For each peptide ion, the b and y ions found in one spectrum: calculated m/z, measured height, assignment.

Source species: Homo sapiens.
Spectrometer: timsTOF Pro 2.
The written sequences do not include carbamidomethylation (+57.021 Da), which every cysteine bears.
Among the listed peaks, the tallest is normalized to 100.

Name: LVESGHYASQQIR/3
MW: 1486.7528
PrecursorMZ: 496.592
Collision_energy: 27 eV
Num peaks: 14
288.203 14 y2+
501.759 33 y8++
530.270 54 y9++
544.320 17 y4+
573.786 36 y10++
623.315 11 b6+
631.352 37 y5+
638.307 100 y11++
687.842 40 y12++
702.389 75 y6+
786.378 4 b7+
865.453 47 y7+
1002.512 16 y8+
1146.565 17 y10+

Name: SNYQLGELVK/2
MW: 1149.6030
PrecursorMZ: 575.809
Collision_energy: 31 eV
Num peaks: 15
202.082 13 b2+
246.181 12 y2+
359.265 11 y3+
365.146 36 b3+
488.308 17 y4+
493.204 11 b4+
545.329 99 y5+
606.288 7 b5+
658.413 100 y6+
786.472 83 y7+
792.352 5 b7+
905.436 7 b8+
949.535 42 y8+
1004.505 7 b9+
1063.578 8 y9+

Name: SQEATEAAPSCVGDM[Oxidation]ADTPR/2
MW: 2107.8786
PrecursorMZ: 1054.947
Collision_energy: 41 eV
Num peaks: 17
272.172 76 y2+
345.140 12 b3+
488.246 69 y4+
517.225 63 b5+
646.268 47 b6+
706.319 64 y6+
717.305 100 b7+
788.342 51 b8+
878.367 48 y8+
885.395 69 b9+
972.427 53 b10+
977.436 49 y9+
1132.458 72 b11+
1231.526 42 b12+
1321.551 50 y12+
1392.588 12 y13+
1463.625 28 y14+

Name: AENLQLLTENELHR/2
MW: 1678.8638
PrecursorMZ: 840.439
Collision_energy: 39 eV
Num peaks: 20
201.087 69 b2+
312.178 44 y2+
315.130 49 b3+
425.262 41 y3+
428.214 39 b4+
556.273 42 b5+
668.347 36 y5+
669.357 37 b6+
782.441 26 b7+
797.390 36 y6+
883.488 8 b8+
898.438 76 y7+
1011.522 100 y8+
1012.531 52 b9+
1124.606 52 y9+
1126.574 46 b10+
1252.664 42 y10+
1255.616 39 b11+
1368.701 16 b12+
1479.791 18 y12+

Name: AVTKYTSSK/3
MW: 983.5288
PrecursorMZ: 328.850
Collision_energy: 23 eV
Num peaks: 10
234.145 14 y2+
272.160 17 b3+
321.177 33 y3+
357.195 31 y6++
376.203 17 b7++
407.719 25 y7++
422.225 48 y4+
585.288 100 y5+
713.383 18 y6+
814.430 17 y7+

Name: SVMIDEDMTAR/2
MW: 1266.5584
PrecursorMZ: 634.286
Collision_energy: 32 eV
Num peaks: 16
246.156 28 y2+
318.148 24 b3+
347.204 26 y3+
431.232 20 b4+
478.244 35 y4+
546.259 5 b5+
593.271 56 y5+
675.302 28 b6+
722.314 15 y6+
790.329 4 b7+
837.341 100 y7+
921.369 16 b8+
950.425 42 y8+
1022.417 16 b9+
1081.465 37 y9+
1093.454 23 b10+

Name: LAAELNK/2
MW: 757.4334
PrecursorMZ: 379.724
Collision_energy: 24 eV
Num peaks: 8
261.156 38 y2+
374.240 23 y3+
385.208 18 b4+
498.292 8 b5+
503.282 23 y4+
574.320 91 y5+
612.335 20 b6+
645.357 100 y6+

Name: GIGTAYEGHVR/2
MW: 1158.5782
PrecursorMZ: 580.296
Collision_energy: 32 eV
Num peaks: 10
329.182 21 b4+
411.246 21 y3+
468.268 42 y4+
563.282 43 b6+
597.310 100 y5+
749.346 52 b8+
760.374 46 y6+
831.411 77 y7+
932.458 24 y8+
989.480 47 y9+

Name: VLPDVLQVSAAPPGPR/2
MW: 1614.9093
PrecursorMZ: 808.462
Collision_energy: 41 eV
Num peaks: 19
329.193 11 y3+
425.239 52 b4+
426.246 19 y4+
523.299 91 y5+
524.308 32 b5+
594.336 41 y6+
637.392 30 b6+
665.373 48 y7+
752.405 100 y8+
765.451 26 b7+
851.473 30 y9+
864.519 10 b8+
979.532 55 y10+
1022.588 4 b10+
1092.616 26 y11+
1093.625 38 b11+
1191.684 9 y12+
1306.711 24 y13+
1403.764 17 y14+

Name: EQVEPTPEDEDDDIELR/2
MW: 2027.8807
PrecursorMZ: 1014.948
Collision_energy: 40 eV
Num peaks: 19
258.108 30 b2+
288.203 47 y2+
357.177 55 b3+
417.246 49 y3+
486.219 100 b4+
530.330 36 y4+
583.272 30 b5+
645.357 15 y5+
684.320 65 b6+
760.384 15 y6+
781.373 8 b7+
875.411 35 y7+
910.415 42 b8+
1025.442 36 b9+
1119.480 29 y9+
1345.575 49 y11+
1446.623 7 y12+
1543.676 32 y13+
1612.650 15 b14+

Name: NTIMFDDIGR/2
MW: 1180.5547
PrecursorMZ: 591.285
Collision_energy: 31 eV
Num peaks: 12
216.098 11 b2+
329.182 10 b3+
345.224 16 y3+
460.222 11 b4+
460.251 16 y4+
575.278 30 y5+
722.318 15 b6+
722.347 100 y6+
853.387 90 y7+
950.429 9 b8+
966.471 20 y8+
1067.519 10 y9+

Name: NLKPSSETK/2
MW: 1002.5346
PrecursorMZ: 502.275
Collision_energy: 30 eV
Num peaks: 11
228.134 40 b2+
248.160 49 y2+
453.282 55 b4+
464.235 62 y4+
540.314 30 b5+
627.346 21 b6+
648.320 100 y6+
756.389 28 b7+
776.415 41 y7+
857.436 7 b8+
889.499 33 y8+